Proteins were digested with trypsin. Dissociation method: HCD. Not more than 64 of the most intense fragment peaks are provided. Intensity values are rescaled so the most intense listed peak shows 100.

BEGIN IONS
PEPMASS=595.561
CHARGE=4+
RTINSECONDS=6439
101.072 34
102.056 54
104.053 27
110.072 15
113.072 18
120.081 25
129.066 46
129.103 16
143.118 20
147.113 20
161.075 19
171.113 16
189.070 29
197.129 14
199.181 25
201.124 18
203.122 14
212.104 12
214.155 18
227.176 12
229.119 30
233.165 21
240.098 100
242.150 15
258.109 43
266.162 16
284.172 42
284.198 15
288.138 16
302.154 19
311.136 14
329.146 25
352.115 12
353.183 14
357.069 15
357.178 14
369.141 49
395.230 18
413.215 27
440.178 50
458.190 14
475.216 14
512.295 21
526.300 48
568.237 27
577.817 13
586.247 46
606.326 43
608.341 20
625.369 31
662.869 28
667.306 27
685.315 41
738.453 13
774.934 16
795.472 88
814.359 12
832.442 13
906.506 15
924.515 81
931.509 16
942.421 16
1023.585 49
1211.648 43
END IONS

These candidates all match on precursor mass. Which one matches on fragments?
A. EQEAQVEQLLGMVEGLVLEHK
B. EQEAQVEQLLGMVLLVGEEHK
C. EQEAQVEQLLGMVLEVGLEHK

Best fit: A
Matched b and y ions by option: 20 for A, 16 for B and 17 for C.

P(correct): 0.99
Interpreted peaks:
b2-H2O 240.098
y7 795.472
y8 924.515
a1 102.056
b4-H2O 440.178
y9 1023.585
b3-H2O 369.141
y4 526.300
b5 586.247
y11 1211.648
b2 258.109
y11++ 606.326
y2 284.172
b6 685.315
imm Q 101.072
y5 625.369
int VE 229.119
int GM 189.070
y12++ 662.869
y3 413.215
b6-H2O 667.306
b5-H2O 568.237
imm M 104.053
int LL-CO 199.181
int QEA 329.146
y9++ 512.295
y5-NH3 608.341
int LG-CO 143.118
y1 147.113
int GM-CO 161.075
int LGM 302.154
int VE-CO 201.124
int QL-CO 214.155
int GMV 288.138
y1-H2O 129.103
y14-NH3++ 774.934
y2-H2O 266.162
int LG 171.113
b8 942.421
y8-H2O 906.506
int LLG 284.198
imm H 110.072
int QL 242.150
b4 458.190
int QEA-H2O 311.136
int QVE 357.178
y6 738.453
y10++ 577.817
int LL 227.176
b7 814.359